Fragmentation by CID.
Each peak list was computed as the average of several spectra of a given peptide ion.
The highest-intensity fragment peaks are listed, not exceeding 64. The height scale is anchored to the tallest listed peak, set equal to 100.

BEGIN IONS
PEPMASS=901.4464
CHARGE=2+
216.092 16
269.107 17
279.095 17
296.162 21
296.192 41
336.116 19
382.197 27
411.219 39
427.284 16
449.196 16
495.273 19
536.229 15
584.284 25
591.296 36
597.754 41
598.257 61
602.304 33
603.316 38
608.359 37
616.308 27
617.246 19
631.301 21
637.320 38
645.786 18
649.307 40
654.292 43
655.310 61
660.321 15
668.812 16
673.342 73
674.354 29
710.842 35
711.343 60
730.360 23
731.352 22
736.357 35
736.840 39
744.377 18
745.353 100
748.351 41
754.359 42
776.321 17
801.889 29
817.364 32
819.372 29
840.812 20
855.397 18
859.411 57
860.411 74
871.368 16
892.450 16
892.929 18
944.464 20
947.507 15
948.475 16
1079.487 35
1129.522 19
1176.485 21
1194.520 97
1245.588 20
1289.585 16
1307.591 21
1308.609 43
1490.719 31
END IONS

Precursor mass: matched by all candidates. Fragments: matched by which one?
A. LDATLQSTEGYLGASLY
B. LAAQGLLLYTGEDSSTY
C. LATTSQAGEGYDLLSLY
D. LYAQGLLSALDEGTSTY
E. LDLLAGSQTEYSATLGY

C, sequence LATTSQAGEGYDLLSLY. Matches (b and y ions) = 1 for A, 0 for B, 11 for C, 0 for D and 0 for E.

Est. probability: 0.99
Identified fragments:
336.116 → int GYD
382.197 → y3
427.284 → int LLSL
449.196 → int GYDL
495.273 → y4
584.284 → b6-H2O
602.304 → b6
608.359 → y5
673.342 → b7
674.354 → b7 isotope
730.360 → b8
731.352 → b8 isotope
859.411 → b9
892.929 → precursor-NH3++
1079.487 → b11
1129.522 → y10
1176.485 → b12-H2O
1194.520 → b12
1289.585 → b13-H2O
1307.591 → b13